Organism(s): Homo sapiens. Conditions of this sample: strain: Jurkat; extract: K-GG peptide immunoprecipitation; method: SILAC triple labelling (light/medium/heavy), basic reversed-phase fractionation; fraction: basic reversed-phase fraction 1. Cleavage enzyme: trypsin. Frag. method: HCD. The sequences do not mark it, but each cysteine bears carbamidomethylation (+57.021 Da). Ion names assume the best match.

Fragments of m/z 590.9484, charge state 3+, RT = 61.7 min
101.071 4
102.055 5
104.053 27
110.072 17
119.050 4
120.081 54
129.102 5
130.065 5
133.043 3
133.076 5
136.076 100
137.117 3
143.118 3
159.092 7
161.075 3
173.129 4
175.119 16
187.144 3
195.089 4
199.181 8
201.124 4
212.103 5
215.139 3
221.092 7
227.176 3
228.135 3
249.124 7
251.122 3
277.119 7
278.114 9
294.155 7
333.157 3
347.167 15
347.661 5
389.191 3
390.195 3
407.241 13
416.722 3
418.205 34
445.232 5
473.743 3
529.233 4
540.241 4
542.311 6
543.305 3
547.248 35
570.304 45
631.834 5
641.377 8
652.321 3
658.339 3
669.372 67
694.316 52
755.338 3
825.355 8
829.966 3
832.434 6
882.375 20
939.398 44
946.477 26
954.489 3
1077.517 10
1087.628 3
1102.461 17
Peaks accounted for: {"175.119": "y1 +R", "347.167": "y3 +GD", "418.205": "y4 +A", "547.248": "y5 +E", "694.316": "y6 +F", "347.661": "y6²⁺", "825.355": "y7 +M", "882.375": "y8 +G", "939.398": "y9 +G", "1102.461": "y10 +Y", "195.089": "b2 +HG", "294.155": "b3 +V", "407.241": "b4 +L", "570.304": "b5 +Y", "669.372": "b6 +V", "832.434": "b7 +Y", "416.722": "b7²⁺", "445.232": "b8²⁺ +G", "946.477": "b9 +G", "473.743": "b9²⁺", "1077.517": "b10 +M", "529.233": "y5-H2O", "542.311": "a5", "641.377": "a6", "221.092": "int. YG", "249.124": "int. FE-CO", "277.119": "int. FE", "278.114": "int. YGG", "102.055": "imm E", "104.053": "imm M", "110.072": "imm H", "120.081": "imm F", "136.076": "imm Y"}
Top hit: HGVLYVYGGMFEAGDR (99%)
Molecular formula: C80H115N21O23S
Monoisotopic mass: 1769.8195 Da
Mass error: +2.2 ppm
Intensity explained: 85%
Precursor neutral mass: 1769.823 Da